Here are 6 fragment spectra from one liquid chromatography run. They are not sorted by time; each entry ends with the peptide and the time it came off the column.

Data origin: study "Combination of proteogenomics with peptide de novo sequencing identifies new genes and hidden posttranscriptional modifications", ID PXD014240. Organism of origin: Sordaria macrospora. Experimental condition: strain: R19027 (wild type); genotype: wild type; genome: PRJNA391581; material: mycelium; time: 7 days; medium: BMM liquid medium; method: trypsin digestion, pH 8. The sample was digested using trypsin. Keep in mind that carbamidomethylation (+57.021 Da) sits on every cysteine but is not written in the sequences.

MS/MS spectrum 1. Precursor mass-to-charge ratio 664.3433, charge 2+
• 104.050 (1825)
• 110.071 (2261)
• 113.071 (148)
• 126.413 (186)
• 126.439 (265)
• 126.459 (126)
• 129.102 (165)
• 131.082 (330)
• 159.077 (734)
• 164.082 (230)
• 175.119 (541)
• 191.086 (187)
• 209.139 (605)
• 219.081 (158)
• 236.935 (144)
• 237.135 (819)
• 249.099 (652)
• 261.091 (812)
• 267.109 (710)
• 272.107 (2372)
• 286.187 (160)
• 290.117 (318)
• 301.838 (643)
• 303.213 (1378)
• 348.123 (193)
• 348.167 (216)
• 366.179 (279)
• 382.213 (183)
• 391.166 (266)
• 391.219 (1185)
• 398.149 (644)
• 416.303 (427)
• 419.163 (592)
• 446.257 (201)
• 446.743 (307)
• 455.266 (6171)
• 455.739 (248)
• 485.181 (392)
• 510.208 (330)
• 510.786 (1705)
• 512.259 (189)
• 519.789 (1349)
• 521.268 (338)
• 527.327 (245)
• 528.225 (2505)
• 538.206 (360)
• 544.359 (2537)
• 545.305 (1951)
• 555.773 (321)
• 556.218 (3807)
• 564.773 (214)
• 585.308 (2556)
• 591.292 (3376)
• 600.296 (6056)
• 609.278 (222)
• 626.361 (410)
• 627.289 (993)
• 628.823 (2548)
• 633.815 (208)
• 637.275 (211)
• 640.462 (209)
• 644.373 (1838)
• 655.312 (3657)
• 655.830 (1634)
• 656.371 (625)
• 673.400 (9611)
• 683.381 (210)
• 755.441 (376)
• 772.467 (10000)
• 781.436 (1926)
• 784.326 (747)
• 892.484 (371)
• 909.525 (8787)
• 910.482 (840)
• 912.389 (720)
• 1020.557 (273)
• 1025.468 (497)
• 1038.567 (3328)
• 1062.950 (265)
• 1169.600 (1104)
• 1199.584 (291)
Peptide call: ASMEHVEQIRK
Estimated confidence: 99%
What each peak is:
110.071: H immonium
129.102: y_1-H2O
131.082: a_2
159.077: b_2
191.086: internal SM-CO
209.139: internal HV-CO
219.081: internal SM
237.135: internal HV
249.099: internal EH-H2O
261.091: internal ME
267.109: internal EH
272.107: b_3-H2O
286.187: y_2-NH3
290.117: b_3
303.213: y_2
348.123: internal SME
348.167: internal EHV-H2O
366.179: internal EHV
391.166: a_4
398.149: internal MEH
416.303: y_3
419.163: b_4
446.257: y_7-H2O 2+
455.266: y_7 2+
485.181: internal SMEH
510.786: y_8-H2O 2+
519.789: y_8 2+
527.327: y_4-NH3
528.225: a_5
538.206: b_5-H2O
544.359: y_4
556.218: b_5
585.308: y_9 2+
591.292: b_10 2+
628.823: y_10 2+
637.275: b_6-H2O
655.830: prec-NH3 2+
656.371: y_5-NH3
673.400: y_5
755.441: y_6-NH3
772.467: y_6
784.326: b_7
909.525: y_7
912.389: b_8
1020.557: y_8-H2O
1025.468: b_9
1038.567: y_8
1169.600: y_9
tR = 6.0 min

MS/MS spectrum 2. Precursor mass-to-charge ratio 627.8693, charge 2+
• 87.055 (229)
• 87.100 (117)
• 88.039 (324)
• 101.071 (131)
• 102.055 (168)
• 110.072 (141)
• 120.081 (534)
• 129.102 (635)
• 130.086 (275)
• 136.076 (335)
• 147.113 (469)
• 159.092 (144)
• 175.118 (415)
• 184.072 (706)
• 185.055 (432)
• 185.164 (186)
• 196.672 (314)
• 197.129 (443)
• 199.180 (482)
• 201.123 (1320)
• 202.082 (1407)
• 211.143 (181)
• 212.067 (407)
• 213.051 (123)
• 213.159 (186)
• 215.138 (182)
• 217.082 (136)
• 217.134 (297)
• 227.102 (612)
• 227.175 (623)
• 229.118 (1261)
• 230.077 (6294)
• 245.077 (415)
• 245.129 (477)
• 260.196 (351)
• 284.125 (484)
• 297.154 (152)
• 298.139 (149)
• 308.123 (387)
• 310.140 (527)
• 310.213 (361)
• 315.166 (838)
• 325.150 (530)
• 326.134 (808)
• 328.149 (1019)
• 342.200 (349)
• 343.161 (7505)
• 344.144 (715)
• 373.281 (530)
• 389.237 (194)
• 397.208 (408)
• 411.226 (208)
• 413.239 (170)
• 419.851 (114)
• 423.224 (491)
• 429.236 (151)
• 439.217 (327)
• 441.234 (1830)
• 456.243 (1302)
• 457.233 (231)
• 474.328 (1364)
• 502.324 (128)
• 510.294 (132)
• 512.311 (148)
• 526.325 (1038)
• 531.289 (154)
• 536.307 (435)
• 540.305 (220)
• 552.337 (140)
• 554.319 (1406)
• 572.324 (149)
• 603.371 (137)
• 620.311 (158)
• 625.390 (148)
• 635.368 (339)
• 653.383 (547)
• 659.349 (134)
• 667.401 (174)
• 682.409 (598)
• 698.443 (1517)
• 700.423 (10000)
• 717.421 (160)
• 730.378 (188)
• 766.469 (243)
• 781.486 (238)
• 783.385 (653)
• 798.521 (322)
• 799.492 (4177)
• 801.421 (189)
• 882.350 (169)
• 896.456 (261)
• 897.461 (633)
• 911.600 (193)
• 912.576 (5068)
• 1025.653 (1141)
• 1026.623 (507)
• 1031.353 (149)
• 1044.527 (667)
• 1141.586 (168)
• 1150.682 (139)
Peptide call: NDILVPETLLK
Estimated confidence: 99%
What each peak is:
87.055: a_1
88.039: D immonium
102.055: E immonium
129.102: y_1-H2O
130.086: y_1-NH3
147.113: y_1
185.164: internal LV-CO
197.129: internal VP
199.180: internal IL-CO
201.123: internal DI-CO
202.082: a_2
212.067: b_2-H2O
213.051: b_2-NH3
213.159: internal LV
215.138: internal TL
227.102: internal PE
227.175: internal IL
229.118: internal DI
230.077: b_2
260.196: y_2
310.140: internal PET-H2O
310.213: internal LVP
315.166: a_3
325.150: b_3-H2O
326.134: b_3-NH3
328.149: internal PET
342.200: y_6-NH3 2+
343.161: b_3
373.281: y_3
439.217: b_4-NH3
441.234: internal PETL
456.243: b_4
474.328: y_4
554.319: internal PETLL
603.371: y_5
682.409: y_6-H2O
700.423: y_6
781.486: y_7-H2O
799.492: y_7
912.576: y_8
1025.653: y_9
tR = 68.3 min

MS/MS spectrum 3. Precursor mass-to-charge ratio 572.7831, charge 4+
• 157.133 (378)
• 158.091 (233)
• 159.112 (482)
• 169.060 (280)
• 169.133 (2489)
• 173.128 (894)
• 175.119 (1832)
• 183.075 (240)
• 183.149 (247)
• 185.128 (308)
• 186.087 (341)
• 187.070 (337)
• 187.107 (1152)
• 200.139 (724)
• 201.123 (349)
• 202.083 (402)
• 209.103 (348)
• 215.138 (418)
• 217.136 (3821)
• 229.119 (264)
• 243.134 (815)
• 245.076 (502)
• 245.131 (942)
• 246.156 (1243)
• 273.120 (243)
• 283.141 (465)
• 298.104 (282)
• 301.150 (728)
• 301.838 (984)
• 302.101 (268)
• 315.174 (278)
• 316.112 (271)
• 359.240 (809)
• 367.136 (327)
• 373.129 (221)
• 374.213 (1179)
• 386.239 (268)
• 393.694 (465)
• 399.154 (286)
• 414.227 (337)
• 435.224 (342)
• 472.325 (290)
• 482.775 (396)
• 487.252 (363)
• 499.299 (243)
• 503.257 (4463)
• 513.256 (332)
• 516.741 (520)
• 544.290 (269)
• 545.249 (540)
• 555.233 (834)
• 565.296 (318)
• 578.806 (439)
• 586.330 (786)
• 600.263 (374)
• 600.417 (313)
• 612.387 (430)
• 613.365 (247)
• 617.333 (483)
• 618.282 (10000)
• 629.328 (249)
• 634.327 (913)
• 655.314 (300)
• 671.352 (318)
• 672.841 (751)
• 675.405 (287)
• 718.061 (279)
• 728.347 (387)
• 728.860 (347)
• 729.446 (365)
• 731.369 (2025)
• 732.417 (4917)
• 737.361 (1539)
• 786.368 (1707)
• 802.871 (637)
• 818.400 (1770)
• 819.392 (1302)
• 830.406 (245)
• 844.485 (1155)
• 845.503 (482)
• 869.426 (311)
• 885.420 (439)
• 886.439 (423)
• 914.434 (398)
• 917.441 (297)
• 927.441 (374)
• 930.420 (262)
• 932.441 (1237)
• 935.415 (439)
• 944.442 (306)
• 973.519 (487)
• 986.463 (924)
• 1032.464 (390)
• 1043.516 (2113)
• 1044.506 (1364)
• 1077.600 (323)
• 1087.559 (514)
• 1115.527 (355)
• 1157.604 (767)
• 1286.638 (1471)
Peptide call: RKEAGEDVSALEANSLDEQAR
Estimated confidence: 99%
What each peak is:
158.091: y_1-NH3
175.119: y_1
246.156: y_2
273.120: internal ANS
374.213: y_3
393.694: b_7 2+
503.257: y_4
513.256: b_10-H2O 2+
578.806: b_11 2+
618.282: y_5
671.352: b_6
731.369: y_6
786.368: b_7
818.400: y_7
914.434: y_8-H2O
932.441: y_8
986.463: y_9-NH3
1043.516: b_10
Probably mixed in: IMEGEANEDEKIIAR (3+), giving b_2 245.131, y_3 359.240, y_4 472.325, y_5 600.417, y_7 844.485
tR = 29.9 min

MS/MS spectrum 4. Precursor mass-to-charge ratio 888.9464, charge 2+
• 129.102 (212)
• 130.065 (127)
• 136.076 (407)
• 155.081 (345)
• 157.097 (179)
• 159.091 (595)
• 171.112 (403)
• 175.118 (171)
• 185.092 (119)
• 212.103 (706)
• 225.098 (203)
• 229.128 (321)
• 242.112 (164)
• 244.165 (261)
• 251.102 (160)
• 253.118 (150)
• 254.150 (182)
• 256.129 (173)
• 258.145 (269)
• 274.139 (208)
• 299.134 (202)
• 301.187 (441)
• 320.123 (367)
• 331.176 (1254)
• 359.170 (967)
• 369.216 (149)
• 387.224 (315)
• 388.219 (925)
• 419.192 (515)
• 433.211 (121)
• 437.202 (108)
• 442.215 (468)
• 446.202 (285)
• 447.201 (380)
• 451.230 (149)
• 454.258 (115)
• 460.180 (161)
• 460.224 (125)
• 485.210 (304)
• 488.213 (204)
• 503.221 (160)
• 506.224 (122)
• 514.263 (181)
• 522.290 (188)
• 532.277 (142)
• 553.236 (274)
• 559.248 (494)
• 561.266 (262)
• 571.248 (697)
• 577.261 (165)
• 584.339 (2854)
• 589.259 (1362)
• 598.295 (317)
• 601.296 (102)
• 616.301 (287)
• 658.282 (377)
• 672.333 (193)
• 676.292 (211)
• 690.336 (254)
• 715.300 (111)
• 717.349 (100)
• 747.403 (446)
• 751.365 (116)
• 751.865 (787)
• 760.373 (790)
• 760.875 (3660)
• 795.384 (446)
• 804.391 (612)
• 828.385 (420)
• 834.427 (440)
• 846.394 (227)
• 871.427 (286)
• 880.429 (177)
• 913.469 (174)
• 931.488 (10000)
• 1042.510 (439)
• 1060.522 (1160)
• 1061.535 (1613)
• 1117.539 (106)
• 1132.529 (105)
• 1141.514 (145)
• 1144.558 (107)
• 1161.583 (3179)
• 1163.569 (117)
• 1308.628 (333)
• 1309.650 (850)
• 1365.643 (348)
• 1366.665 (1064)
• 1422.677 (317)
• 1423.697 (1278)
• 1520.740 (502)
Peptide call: IGSPGGFTEPSYPVSGPK
Estimated confidence: 99%
What each peak is:
129.102: y_1-H2O
136.076: Y immonium
155.081: internal PG
157.097: internal SP-CO
171.112: b_2
185.092: internal SP
212.103: internal PGG
242.112: internal GSP
244.165: y_2
251.102: internal SY
258.145: b_3
299.134: internal GSPG
301.187: y_3
359.170: internal PGGF
388.219: y_4
451.230: b_6-H2O
584.339: y_6
589.259: internal PGGFTE
598.295: b_7-H2O
616.301: b_7
717.349: b_8
747.403: y_7
751.365: y_15-H2O 2+
751.865: y_15-NH3 2+
760.373: y_15 2+
795.384: y_16-NH3 2+
828.385: b_9-H2O
834.427: y_8
846.394: b_9
880.429: prec-NH3 2+
913.469: y_9-H2O
931.488: y_9
1042.510: y_10-H2O
1060.522: y_10
1144.558: y_11-NH3
1161.583: y_11
1308.628: y_12
1365.643: y_13
1422.677: y_14
tR = 50.0 min

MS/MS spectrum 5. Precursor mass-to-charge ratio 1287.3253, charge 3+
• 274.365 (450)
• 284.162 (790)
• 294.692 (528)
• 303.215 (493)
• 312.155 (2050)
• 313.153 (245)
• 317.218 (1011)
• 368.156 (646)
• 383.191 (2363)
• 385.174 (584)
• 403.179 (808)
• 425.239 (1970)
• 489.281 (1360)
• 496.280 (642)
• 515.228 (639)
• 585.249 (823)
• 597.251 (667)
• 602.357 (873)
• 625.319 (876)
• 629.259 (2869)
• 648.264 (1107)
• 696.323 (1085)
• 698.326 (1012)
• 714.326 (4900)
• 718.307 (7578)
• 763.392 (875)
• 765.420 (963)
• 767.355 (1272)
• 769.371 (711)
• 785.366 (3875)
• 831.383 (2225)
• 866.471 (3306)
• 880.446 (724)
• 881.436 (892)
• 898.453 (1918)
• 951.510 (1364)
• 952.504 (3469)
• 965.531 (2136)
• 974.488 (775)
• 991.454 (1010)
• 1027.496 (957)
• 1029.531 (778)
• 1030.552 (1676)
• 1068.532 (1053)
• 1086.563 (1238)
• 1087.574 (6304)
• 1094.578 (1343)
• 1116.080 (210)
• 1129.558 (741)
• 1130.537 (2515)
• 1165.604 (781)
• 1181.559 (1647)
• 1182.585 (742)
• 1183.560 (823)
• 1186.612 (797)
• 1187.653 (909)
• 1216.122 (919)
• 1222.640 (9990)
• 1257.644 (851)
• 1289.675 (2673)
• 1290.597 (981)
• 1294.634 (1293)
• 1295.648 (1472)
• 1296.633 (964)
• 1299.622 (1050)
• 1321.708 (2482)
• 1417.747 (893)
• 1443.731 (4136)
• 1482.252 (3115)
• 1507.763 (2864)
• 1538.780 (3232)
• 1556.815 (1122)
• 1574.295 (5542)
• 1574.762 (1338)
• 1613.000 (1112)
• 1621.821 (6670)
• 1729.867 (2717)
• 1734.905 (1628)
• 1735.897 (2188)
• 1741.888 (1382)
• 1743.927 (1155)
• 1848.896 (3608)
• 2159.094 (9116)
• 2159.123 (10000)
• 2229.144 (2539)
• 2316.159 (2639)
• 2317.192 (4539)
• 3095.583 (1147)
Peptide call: SLSDPDVAIEQQFISAPLVDINGEVGAEVTYLGEKR
Estimated confidence: 99%
What each peak is:
303.215: y_2
312.155: internal PDV
383.191: internal PDVA
385.174: b_4-H2O
403.179: b_4
425.239: internal PLVD
489.281: y_4
597.251: b_6-H2O
602.357: y_5
625.319: internal PDVAIE
696.323: b_7-H2O
714.326: b_7
765.420: y_6
767.355: b_8-H2O
785.366: b_8
866.471: y_7
880.446: b_9-H2O
898.453: b_9
965.531: y_8
1027.496: b_10
1094.578: y_9
1165.604: y_10
1222.640: y_11
1321.708: y_12
1507.763: y_14
1621.821: y_15
1734.905: y_16
1735.897: y_16 isotope
2159.123: y_20
2317.192: y_22
3095.583: b_30
tR = 101.1 min

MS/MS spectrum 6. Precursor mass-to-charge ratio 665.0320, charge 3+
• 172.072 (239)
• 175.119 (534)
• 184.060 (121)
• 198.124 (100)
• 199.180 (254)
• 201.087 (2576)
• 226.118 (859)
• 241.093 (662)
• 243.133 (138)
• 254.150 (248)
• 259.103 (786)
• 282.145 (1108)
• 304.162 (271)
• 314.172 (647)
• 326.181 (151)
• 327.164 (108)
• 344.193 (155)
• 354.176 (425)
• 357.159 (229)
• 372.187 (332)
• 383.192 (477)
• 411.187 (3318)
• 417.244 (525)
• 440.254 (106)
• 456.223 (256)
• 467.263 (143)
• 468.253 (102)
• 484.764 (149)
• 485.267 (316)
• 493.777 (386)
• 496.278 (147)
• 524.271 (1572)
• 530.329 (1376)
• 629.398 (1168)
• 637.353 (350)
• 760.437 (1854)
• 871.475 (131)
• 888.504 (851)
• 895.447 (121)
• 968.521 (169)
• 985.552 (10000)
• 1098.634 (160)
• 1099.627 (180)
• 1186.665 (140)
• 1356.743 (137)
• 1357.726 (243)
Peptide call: (pyro)-QVAELIGNSLPQMVILER
Estimated confidence: 99%
What each peak is:
172.072: internal GN
175.119: y_1
198.124: internal PQ-CO
201.087: internal AE
226.118: internal PQ
241.093: internal GNS-H2O
243.133: internal EL
254.150: a_3
259.103: internal GNS
282.145: b_3
304.162: y_2
314.172: internal AEL
357.159: internal PQM
372.187: internal IGNS
383.192: a_4
411.187: b_4
417.244: y_3
484.764: y_8-NH3 2+
496.278: a_5
524.271: b_5
530.329: y_4
629.398: y_5
637.353: b_6
760.437: y_6
871.475: y_7-NH3
888.504: y_7
895.447: b_9
968.521: y_8-NH3
985.552: y_8
1098.634: y_9
1356.743: y_12
tR = 118.9 min